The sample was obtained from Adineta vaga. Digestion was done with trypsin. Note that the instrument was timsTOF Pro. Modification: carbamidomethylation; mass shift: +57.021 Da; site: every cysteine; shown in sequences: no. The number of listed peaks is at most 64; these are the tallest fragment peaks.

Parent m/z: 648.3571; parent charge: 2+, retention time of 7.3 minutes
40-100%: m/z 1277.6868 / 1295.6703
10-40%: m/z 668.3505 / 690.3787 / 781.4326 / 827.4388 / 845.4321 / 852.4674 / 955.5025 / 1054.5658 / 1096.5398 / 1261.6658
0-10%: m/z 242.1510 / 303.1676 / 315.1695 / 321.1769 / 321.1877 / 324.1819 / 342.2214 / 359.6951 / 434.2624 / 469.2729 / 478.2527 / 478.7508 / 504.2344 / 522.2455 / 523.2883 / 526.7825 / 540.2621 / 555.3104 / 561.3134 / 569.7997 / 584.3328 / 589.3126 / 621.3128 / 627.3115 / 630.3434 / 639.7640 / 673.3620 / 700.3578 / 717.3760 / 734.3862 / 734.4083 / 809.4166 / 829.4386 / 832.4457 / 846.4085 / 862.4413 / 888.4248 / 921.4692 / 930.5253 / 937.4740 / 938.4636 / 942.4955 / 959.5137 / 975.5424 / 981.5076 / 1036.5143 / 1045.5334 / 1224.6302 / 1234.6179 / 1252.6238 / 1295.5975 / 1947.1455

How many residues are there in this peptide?
The peptide is 11 residues long.

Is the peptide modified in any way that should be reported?
No modification to report.

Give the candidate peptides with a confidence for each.
QLVQHQQLSSK (0.99)

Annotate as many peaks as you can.
b2 (242.15), y3-H2O (303.17), y3 (321.18), y4 (434.26), b4 (469.27), y8²⁺ (478.25), int(QHQQ) (522.25), y10²⁺ (584.33), b5-NH3 (589.31), y6-NH3 (673.36), y6 (690.38), b6-NH3 (717.38), b6 (734.39), y7-H2O (809.42), y7 (827.44), b7-NH3 (845.43), b7 (862.44), y8-H2O (937.47), y8-NH3 (938.46), y8 (955.50), b8 (975.54), b9-NH3 (1045.53), y9 (1054.57)
Another precursor seems to contribute: AKDEALNHEIR (2+), giving b3 (315.17), y5 (668.35), y6 (781.43), y7 (852.47), y8 (981.51), y9 (1096.54), y10 (1224.63)